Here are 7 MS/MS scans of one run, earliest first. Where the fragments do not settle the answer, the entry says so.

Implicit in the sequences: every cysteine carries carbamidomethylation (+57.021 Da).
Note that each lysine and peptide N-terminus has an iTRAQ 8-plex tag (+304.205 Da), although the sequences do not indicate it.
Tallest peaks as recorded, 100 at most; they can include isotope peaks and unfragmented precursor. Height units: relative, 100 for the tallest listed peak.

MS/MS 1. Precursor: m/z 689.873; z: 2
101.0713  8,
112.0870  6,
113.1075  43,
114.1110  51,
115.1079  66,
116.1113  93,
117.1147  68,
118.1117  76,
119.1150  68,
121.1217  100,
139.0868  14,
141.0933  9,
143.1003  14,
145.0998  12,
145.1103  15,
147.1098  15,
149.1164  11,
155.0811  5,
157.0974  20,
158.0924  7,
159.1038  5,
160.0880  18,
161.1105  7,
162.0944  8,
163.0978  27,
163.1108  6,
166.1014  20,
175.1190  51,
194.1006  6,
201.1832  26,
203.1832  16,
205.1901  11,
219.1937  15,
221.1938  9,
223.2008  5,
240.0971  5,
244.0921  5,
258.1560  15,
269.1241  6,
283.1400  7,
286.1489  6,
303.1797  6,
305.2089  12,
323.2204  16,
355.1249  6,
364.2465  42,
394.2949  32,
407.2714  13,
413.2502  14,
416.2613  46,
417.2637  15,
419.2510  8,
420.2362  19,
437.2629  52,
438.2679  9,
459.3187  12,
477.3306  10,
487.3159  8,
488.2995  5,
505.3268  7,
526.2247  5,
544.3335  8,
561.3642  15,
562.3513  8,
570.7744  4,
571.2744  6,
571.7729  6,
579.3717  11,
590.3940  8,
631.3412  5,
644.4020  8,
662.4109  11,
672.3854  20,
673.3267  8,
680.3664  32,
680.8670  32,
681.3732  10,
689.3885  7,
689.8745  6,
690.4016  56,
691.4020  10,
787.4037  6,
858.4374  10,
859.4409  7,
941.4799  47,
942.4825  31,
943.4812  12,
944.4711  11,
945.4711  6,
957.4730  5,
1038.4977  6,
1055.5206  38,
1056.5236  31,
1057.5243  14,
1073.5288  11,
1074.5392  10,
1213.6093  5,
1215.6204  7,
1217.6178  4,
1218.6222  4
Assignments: reporter ion at 121.12, reporter ion at 116.11, reporter ion at 118.11, reporter ion at 117.11, reporter ion at 119.12, reporter ion at 115.11, y1 at 175.12, reporter ion at 114.11, y8-H2O at 941.48, y3 at 416.26, reporter ion at 113.11, parent-NH3++ at 680.87, parent-H2O++ at 680.37, y8-H2O 13C at 942.48, y3 13C at 417.26, y8-H2O 13C2 at 943.48, b6-H2O at 944.47, parent-NH3++ 13C at 681.37, y7 at 858.44, b1 at 419.25, Imm-Q at 101.07, y7 13C at 859.44, y1-NH3 at 158.09, y2-NH3 at 286.15, y2 at 303.18, Imm-R-NH3 at 112.09, y6 at 787.40, b6-H2O 13C at 945.47
Putative peptide: NTAQQDLQR via the M+1 peak
Probability correct: 99%
PTMs: only the fixed ones | Matched intensity: 50%

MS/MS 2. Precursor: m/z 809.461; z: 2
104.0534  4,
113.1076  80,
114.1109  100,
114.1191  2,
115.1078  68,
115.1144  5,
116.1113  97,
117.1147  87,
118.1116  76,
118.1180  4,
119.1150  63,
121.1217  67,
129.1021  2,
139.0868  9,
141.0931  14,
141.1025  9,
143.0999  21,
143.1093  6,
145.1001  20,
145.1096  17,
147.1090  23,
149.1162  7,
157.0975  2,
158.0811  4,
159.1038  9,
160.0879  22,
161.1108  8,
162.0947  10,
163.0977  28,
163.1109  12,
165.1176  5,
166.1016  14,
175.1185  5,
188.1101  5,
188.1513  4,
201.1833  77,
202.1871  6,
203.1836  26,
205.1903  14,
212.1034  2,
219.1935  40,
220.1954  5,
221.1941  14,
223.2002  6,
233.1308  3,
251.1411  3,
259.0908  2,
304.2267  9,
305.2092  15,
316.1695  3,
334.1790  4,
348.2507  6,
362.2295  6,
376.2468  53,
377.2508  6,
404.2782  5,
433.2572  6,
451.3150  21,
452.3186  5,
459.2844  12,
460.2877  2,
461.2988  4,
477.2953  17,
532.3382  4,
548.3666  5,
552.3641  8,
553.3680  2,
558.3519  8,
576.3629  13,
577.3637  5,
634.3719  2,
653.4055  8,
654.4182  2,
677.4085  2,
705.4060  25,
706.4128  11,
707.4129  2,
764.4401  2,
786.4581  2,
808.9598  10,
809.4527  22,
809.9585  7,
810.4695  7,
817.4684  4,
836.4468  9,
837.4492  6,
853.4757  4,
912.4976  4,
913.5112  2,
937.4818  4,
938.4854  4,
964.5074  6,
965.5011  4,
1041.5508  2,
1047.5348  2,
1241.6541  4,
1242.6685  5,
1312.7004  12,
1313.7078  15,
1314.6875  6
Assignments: reporter ion at 114.11, reporter ion at 116.11, reporter ion at 117.11, reporter ion at 113.11, reporter ion at 118.11, reporter ion at 115.11, reporter ion at 121.12, reporter ion at 119.12, b1 at 376.25, b4 at 705.41, y1 at 451.32, b2 at 477.30, tag ion at 305.21, b3 at 576.36, b2-H2O at 459.28, b4 13C at 706.41, parent++ at 808.96, b5 at 836.45, b3-H2O at 558.35, y2 at 552.36, y3 at 653.41, b6 at 964.51, a1 at 348.25, b5 13C at 837.45, b1 13C at 377.25, a3 at 548.37, reporter ion at 115.11, y1 13C at 452.32, b3 13C at 577.36, y8 at 1241.65, Imm-M at 104.05, reporter ion at 118.12, y5 at 912.50, a4 at 677.41, y6 at 1041.55, b7-H2O at 1047.53, b2-H2O 13C at 460.29, y4-NH3 at 764.44, b4 13C2 at 707.41, y2 13C at 553.37, reporter ion at 114.12
Putative peptide: ATVEMQTTK via the M+1 peak
Probability correct: 99%
PTMs: only the fixed ones | Matched intensity: 61%

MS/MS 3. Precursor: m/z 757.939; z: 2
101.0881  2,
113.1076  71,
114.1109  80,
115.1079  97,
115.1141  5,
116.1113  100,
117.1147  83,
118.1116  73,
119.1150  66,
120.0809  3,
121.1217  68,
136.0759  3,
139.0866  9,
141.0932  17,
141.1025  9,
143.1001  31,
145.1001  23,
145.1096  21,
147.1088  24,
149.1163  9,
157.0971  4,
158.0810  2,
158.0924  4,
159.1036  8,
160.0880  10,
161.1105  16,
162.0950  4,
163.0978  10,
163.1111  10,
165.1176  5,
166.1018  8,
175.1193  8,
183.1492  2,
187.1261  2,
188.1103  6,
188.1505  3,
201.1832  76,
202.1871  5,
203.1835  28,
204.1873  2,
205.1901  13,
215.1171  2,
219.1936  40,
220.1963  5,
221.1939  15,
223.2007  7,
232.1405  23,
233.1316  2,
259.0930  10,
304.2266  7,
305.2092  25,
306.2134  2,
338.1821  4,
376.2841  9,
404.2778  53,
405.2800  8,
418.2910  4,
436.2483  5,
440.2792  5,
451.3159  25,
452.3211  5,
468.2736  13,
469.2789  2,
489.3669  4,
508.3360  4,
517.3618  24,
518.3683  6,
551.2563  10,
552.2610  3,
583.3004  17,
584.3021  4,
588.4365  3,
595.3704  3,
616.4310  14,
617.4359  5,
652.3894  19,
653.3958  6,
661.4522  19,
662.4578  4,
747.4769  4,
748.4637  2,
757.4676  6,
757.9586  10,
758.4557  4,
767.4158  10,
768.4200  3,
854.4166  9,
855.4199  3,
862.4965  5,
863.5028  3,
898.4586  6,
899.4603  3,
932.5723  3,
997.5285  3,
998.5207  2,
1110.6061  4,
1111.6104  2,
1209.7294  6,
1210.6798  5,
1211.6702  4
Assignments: reporter ion at 116.11, reporter ion at 115.11, reporter ion at 117.11, reporter ion at 114.11, reporter ion at 118.11, reporter ion at 113.11, reporter ion at 121.12, reporter ion at 119.12, b1 at 404.28, tag ion at 305.21, y1 at 451.32, b2 at 517.36, y4 at 652.39, b3 at 616.43, y5 at 767.42, a1 at 376.28, b1 13C at 405.28, b2 13C at 518.37, y4 13C at 653.40, y6 at 898.46, b3 13C at 617.44, b5 at 862.50, y1 13C at 452.32, reporter ion at 115.11, y8 at 1110.61, y2 at 508.34, b4 at 747.48, a2 at 489.37, y5 13C at 768.42, a3 at 588.44, y6 13C at 899.46, y7 at 997.53, y3 at 595.37, b5 13C at 863.50, tag ion 13C at 306.21, y8 13C at 1111.61
Putative peptide: VLVMDGSGK via the M+1 peak
Probability correct: 90%
PTMs: only the fixed ones | Matched intensity: 59%

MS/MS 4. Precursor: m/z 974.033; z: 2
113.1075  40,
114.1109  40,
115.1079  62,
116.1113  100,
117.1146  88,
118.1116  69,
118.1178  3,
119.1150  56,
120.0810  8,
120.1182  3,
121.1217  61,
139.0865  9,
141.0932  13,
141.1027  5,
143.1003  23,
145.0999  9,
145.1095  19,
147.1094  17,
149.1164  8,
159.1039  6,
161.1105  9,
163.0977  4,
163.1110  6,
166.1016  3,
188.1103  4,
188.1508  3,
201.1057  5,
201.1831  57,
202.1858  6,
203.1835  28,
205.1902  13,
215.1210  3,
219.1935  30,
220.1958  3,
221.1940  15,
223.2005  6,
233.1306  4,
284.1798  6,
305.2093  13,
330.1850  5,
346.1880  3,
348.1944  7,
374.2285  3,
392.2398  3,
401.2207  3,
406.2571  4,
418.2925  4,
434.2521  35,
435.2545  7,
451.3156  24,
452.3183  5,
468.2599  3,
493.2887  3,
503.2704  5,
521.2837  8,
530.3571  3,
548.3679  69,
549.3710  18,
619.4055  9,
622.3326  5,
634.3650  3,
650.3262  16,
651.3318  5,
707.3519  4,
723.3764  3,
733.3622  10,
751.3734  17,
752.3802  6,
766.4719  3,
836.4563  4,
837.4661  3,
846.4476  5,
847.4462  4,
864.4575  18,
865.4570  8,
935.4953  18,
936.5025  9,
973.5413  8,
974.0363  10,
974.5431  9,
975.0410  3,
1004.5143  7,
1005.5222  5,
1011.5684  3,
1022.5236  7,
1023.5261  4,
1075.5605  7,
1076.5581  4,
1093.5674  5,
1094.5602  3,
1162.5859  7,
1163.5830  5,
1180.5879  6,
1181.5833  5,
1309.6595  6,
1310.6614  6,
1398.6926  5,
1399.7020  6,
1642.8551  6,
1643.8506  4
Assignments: reporter ion at 116.11, reporter ion at 117.11, reporter ion at 118.11, y2 at 548.37, reporter ion at 115.11, reporter ion at 121.12, reporter ion at 119.12, reporter ion at 113.11, reporter ion at 114.11, b1 at 434.25, y1 at 451.32, b5 at 864.46, y2 13C at 549.37, b6 at 935.50, b4 at 751.37, b3 at 650.33, tag ion at 305.21, b4-H2O at 733.36, y3 at 619.41, b6 13C at 936.50, b2 at 521.28, b5 13C at 865.46, b9-H2O at 1162.59, b7-H2O at 1004.51, b8-H2O at 1075.56, b7 at 1022.52, b1 13C at 435.25, b11 13C at 1399.70, b4 13C at 752.38, b9 at 1180.59, b10-H2O at 1309.66, b10-H2O 13C at 1310.66, b5-H2O at 846.45, b8 at 1093.57, a3 at 622.33, b11 at 1398.69, b9-H2O 13C at 1163.58, b2-H2O at 503.27, b3 13C at 651.33, y1 13C at 452.32, b9 13C at 1181.58, b7-H2O 13C at 1005.52, b7 13C at 1023.53, b8-H2O 13C at 1076.56, a5 at 836.46, a1 at 406.26, b5-H2O 13C at 847.45, a2 at 493.29, a4 at 723.38, y7 at 1011.57, y4 at 766.47, a5 13C at 837.47, y2-H2O at 530.36, reporter ion at 120.12, reporter ion at 118.12
Putative peptide: ESETLASASFAPK via the M+1 peak
Probability correct: 99%
PTMs: only the fixed ones | Matched intensity: 70%

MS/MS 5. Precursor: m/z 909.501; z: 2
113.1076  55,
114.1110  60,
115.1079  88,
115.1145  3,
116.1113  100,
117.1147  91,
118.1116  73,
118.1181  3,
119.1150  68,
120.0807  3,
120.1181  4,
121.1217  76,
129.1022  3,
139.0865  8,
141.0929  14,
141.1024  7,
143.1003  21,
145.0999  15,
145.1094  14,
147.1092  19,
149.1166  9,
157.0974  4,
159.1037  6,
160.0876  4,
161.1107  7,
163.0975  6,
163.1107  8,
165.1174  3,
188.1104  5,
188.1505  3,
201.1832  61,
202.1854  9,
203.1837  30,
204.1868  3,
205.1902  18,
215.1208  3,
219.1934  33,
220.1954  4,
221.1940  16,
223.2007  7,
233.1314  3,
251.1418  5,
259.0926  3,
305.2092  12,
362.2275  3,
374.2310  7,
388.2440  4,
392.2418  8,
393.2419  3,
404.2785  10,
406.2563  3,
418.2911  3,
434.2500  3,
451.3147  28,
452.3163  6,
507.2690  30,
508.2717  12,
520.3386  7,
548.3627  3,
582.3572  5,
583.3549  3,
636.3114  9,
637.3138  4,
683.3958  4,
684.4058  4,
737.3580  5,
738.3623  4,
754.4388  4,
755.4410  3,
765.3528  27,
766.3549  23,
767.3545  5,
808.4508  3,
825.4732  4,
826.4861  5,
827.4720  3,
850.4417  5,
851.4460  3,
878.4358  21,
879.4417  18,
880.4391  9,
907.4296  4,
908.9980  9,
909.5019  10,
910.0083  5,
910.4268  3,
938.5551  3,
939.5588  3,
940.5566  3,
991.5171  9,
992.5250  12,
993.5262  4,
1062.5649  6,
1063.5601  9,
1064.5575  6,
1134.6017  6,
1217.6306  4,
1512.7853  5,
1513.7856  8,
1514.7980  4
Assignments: reporter ion at 116.11, reporter ion at 117.11, reporter ion at 115.11, reporter ion at 121.12, reporter ion at 118.11, reporter ion at 119.12, reporter ion at 114.11, reporter ion at 113.11, b2 at 507.27, y1 at 451.31, b4 at 765.35, b4 13C at 766.35, b5 at 878.44, b5 13C at 879.44, tag ion at 305.21, b6 13C at 992.53, b2 13C at 508.27, b3 at 636.31, b7 13C at 1063.56, b6 at 991.52, b5 13C2 at 880.44, b1 at 392.24, y1 13C at 452.32, b7 at 1062.56, b7 13C2 at 1064.56, y2 at 582.36, b4 13C2 at 767.35, a5 at 850.44, a4 at 737.36, y5 at 825.47, b6 13C2 at 993.53, y4 at 754.44, reporter ion at 120.12, y3 at 683.40, b3 13C at 637.31, a4 13C at 738.36, y6 13C at 939.56, reporter ion at 118.12, y6 at 938.56, a5 13C at 851.45, y4 13C at 755.44, reporter ion at 115.11, y6 13C2 at 940.56, b1 13C at 393.24, y5-NH3 at 808.45
Putative peptide: SDEEIIAATMK via the M+2 peak
Probability correct: 99%
PTMs: only the fixed ones | Matched intensity: 66%

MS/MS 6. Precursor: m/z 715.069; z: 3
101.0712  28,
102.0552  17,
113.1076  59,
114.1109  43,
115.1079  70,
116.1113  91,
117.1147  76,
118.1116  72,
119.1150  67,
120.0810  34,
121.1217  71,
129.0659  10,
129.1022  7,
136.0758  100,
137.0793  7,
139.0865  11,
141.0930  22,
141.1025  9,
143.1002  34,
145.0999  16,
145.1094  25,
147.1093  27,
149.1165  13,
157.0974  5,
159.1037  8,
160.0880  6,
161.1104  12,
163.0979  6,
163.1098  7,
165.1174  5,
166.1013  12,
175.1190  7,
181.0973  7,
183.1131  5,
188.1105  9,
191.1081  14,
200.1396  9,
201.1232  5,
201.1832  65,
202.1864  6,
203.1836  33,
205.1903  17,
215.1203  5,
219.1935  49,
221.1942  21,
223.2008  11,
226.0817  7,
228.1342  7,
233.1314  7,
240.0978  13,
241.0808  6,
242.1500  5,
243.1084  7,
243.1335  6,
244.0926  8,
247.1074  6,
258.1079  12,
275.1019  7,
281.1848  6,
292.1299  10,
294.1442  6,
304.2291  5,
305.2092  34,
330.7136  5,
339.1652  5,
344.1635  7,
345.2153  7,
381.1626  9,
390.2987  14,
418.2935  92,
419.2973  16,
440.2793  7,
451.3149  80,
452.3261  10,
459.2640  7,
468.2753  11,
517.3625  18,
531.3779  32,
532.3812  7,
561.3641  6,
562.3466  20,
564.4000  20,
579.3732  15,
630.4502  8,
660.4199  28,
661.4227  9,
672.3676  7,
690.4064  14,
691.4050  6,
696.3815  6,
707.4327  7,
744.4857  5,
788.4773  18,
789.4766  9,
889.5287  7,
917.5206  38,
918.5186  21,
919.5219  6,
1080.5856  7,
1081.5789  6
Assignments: Imm-Y at 136.08, b1 at 418.29, reporter ion at 116.11, y1 at 451.31, reporter ion at 117.11, reporter ion at 118.11, reporter ion at 121.12, reporter ion at 115.11, reporter ion at 119.12, reporter ion at 113.11, reporter ion at 114.11, b5 at 917.52, tag ion at 305.21, b2 at 531.38, b3 at 660.42, Imm-Q at 101.07, b5 13C at 918.52, y2-NH3 at 562.35, b4 at 788.48, Imm-E at 102.06, b1 13C at 419.30, y2 at 579.37, y3-NH3 at 690.41, a1 at 390.30, b4 13C at 789.48, b3 13C at 661.42, b6 at 1080.59, y3 at 707.43, y5-NH3++ at 459.26, Imm-Y 13C at 137.08, a5 at 889.53, b2 13C at 532.38, y2-H2O at 561.36, y3-NH3 13C at 691.41, b5 13C2 at 919.52
Putative peptide: ILEQEYQNLQQK via the M+1 peak
Probability correct: 60%
Lower-ranked matches: ILEQEYQN(+0.98)LQQK, 35%; ILEQEYQ(+0.98)NLQQK, 5%
The 1 Da shift has two readings: isotope or deamidation.

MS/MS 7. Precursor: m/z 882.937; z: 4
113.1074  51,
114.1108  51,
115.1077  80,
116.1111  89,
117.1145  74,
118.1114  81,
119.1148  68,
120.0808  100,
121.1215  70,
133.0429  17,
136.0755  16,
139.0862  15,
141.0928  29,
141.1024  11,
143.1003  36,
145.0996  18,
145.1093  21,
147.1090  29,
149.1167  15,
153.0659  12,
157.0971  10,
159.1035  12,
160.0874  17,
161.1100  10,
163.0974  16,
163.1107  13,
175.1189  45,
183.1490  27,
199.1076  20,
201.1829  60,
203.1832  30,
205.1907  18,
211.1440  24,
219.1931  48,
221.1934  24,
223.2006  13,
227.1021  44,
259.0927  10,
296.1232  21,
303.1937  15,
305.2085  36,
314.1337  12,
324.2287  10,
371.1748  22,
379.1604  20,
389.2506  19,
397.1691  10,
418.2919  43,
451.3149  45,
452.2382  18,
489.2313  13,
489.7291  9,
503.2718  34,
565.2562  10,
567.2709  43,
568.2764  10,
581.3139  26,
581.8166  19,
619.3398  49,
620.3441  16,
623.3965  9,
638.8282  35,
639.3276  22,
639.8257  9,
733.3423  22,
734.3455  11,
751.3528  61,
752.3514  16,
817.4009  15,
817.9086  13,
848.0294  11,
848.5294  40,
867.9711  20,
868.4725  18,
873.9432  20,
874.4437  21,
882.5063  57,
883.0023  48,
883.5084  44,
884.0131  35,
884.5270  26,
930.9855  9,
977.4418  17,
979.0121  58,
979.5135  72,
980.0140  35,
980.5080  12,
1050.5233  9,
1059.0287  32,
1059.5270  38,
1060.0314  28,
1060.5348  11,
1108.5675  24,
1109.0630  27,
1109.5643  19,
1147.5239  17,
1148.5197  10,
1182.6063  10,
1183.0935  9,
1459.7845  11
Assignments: reporter ion at 116.11, reporter ion at 118.11, reporter ion at 115.11, reporter ion at 117.11, y17++ 13C at 979.51, reporter ion at 121.12, reporter ion at 119.11, b4 at 751.35, y17++ at 979.01, reporter ion at 114.11, reporter ion at 113.11, y5 at 619.34, y1 at 175.12, b2 at 567.27, y18++ 13C at 1059.53, y17++ 13C2 at 980.01, y11++ at 638.83, y9++ at 503.27, y18++ at 1059.03, y18++ 13C2 at 1060.03, y19++ 13C at 1109.06, y10++ at 581.31, y19++ at 1108.57, b4-H2O at 733.34, y11++ 13C at 639.33, CPI internal at 371.17, y15++ 13C at 874.44, SPE-H2O internal at 296.12, y15++ at 873.94, y10++ 13C at 581.82, y3 at 389.25, y19++ 13C2 at 1109.56, b1 at 452.24, b6 at 977.44, b8-H2O at 1147.52, Imm-C(cam) at 133.04, b4 13C at 752.35, y5 13C at 620.34, y14++ at 817.40, y14++ 13C at 817.91, SPE internal at 314.13, y17++ 13C3 at 980.51, y18++ 13C3 at 1060.53, b4-H2O 13C at 734.35, PII internal at 324.23, b2 13C at 568.28, b8-H2O 13C at 1148.52, N(+0.98)PSP internal at 397.17, y18-NH3++ at 1050.52, y11++ 13C2 at 639.83
Putative peptide: M(+15.99)N(+0.98)PSPESTFVCPIIIEDDRTGLDTETIR via the M+1 peak
Probability correct: 90%
PTMs: oxidation on M1 and deamidation on N2 | Matched intensity: 56%

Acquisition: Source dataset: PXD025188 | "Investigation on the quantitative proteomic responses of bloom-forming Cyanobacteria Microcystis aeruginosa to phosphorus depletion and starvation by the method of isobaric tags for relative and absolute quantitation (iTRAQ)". Species sampled: Microcystis aeruginosa. Experimental condition: strain: FACHB-905; material: cells; medium: BG-11 with varied phosphorus; time: 7 days; mixed conditions: phosphorus 5.4 mg/L (2 replicates), 0.054 mg/L (3 replicates), 0 mg/L (3 replicates); fraction: SCX fraction 6. Digest: trypsin. How were the spectra acquired? On Q Exactive HF, using HCD.